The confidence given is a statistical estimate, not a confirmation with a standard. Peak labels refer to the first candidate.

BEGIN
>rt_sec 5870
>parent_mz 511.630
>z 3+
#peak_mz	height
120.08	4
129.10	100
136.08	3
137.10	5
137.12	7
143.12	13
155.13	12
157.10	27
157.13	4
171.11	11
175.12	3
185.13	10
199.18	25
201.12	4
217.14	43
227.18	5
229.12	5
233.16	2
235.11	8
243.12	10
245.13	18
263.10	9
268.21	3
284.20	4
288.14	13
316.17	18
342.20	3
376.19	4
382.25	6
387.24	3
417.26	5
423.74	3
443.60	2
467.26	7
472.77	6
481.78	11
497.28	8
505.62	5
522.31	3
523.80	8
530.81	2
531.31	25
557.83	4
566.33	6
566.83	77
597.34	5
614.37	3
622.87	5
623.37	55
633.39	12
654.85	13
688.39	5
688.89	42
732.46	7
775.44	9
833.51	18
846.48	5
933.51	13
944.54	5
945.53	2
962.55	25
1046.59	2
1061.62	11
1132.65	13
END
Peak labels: 129.10 a2; 137.12 y1-H2O; 143.12 internal-AV-CO; 155.13 y1; 157.10 b2; 157.13 internal-LA-CO; 171.11 internal-AV; 185.13 internal-LA; 201.12 internal-TV; 217.14 internal-ML-CO; 229.12 internal-VE; 245.13 internal-ML; 268.21 y2; 284.20 internal-LAV; 288.14 b3; 316.17 internal-MLA; 382.25 y3; 417.26 y7++; 472.77 y8-H2O++; 481.78 y8++; 497.28 y4; 505.62 prec-H2O+++; 522.31 y9-H2O++; 531.31 y9++; 557.83 y10-H2O++; 566.83 y10++; 614.37 y11-H2O++; 623.37 y11++; 633.39 y5; 688.89 y12++; 732.46 y6; 833.51 y7; 944.54 y8-H2O; 945.53 y8-NH3; 962.55 y8; 1061.62 y9; 1132.65 y10
Leading candidate: GVMLAVETVK[Label:13C(6)15N(2)]DNLK[Label:13C(6)15N(2)]
Posterior probability: 99%
Modifications: a heavy SILAC label on K10 and a heavy SILAC label on K14; Calculated monoisotopic mass: 1531.8615 Da; Matched intensity: 79%; Cleavages seen: 12 of 13; Source protein: Heat shock protein 60A (Hsp60A, O02649); Protein positions: 139-152; Protein's organism: Drosophila melanogaster; Measured neutral mass: 1531.868 Da

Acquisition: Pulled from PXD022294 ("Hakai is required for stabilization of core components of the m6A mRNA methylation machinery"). The biological material was derived from Drosophila melanogaster. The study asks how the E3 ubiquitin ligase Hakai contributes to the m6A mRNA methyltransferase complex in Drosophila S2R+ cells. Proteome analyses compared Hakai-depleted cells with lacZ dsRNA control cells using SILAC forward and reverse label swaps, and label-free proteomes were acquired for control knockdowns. Experimental condition: strain: S2R+; material: cells; silac mix: Hakai knockdown (heavy) vs lacZ control knockdown (light), forward. Digestion enzyme: trypsin. The instrument was Q Exactive Plus, and the fragmentation method was HCD.